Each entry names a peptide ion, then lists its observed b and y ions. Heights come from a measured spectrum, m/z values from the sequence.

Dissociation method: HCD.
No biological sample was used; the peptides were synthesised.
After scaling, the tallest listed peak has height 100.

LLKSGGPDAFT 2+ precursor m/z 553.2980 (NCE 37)
120.066   100 "y1"
839.462   100 "b9"
768.425   78 "b8"
267.134   67 "y2"
879.421   52 "y9"
227.175   31 "b2"
384.716   28 "b8++"
556.345   25 "b6"
442.302   15 "b4"
992.505   14 "y10"
550.251   11 "y5"
355.270   10 "b3"
499.324   8 "b5"
420.235   6 "b9++"
986.531   6 "b10"

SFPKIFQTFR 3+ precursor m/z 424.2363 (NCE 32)
811.446   100 "y6"
698.362   75 "y5"
518.801   30 "y8++"
470.274   22 "y7++"
423.235   20 "y3"
939.541   19 "y7"
551.294   18 "y4"
175.119   13 "y1"
235.108   13 "b2"
322.187   8 "y2"

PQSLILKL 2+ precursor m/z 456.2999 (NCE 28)
539.319   100 "b5"
260.197   99 "y2"
226.119   91 "b2"
426.235   61 "b4"
686.481   61 "y6"
132.102   53 "y1"
652.403   53 "b6"
313.151   37 "b3"
814.540   32 "y7"
373.281   23 "y3"

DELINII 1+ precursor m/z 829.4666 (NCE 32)
358.161   100 "b3"
245.077   86 "b2"
471.245   21 "b4"
585.288   12 "b5"
698.372   12 "b6"
245.186   4 "y2"
359.229   2 "y3"

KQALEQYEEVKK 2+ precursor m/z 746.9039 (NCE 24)
682.856   100 "y11++"
1218.600   37 "b10"
1236.647   34 "y10"
275.208   28 "y2"
673.851   28 "b11++"
1052.526   19 "y8"
1119.532   18 "b9"
147.113   17 "y1"
374.276   15 "y3"
441.282   13 "b4"
923.483   13 "y7"
1165.610   13 "y9"
570.325   12 "b5"
560.269   9 "b9++"
795.425   9 "y6"
990.489   9 "b8"
257.161   8 "b2"
328.198   8 "b3"
503.319   8 "y4"
1364.706   8 "y11"
1346.695   6 "b11"
632.361   5 "y5"
698.383   5 "b6"
861.446   4 "b7"
609.804   2 "b10++"
618.827   2 "y10++"
583.309   1 "y9++"

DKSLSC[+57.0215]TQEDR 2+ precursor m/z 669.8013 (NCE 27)
1095.474   100 "y9"
895.357   68 "y7"
244.129   39 "b2"
612.288   38 "y10++"
1008.441   37 "y8"
808.325   26 "y6"
1164.484   20 "b10"
175.119   18 "y1"
331.161   17 "b3"
290.146   14 "y2"
444.245   14 "b4"
531.277   5 "b5"
547.247   4 "y4"

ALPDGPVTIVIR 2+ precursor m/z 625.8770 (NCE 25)
533.816   100 "y10++"
1066.625   6 "y10"
854.546   4 "y8"
185.128   3 "b2"
601.403   2 "y5"
797.524   2 "y7"
969.573   2 "y9"
590.358   1 "y11++"

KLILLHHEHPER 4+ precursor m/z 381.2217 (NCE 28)
584.305   100 "y9++"
201.111   92 "y3++"
401.214   68 "y3"
471.220   65 "y7++"
402.691   64 "y6++"
465.261   39 "y11+++"
427.567   38 "y10+++"
527.763   38 "y8++"
389.872   25 "y9+++"
304.162   22 "y2"
640.847   19 "y10++"
804.375   19 "y6"
175.119   18 "y1"
314.483   17 "y7+++"
538.273   17 "y4"
667.316   15 "y5"
468.354   11 "b4"
268.796   8 "y6+++"
352.177   7 "y8+++"
374.557   6 "b9+++"
561.333   6 "b9++"
581.438   6 "b5"
334.162   4 "y5++"
355.270   4 "b3"
492.803   3 "b8++"
718.497   3 "b6"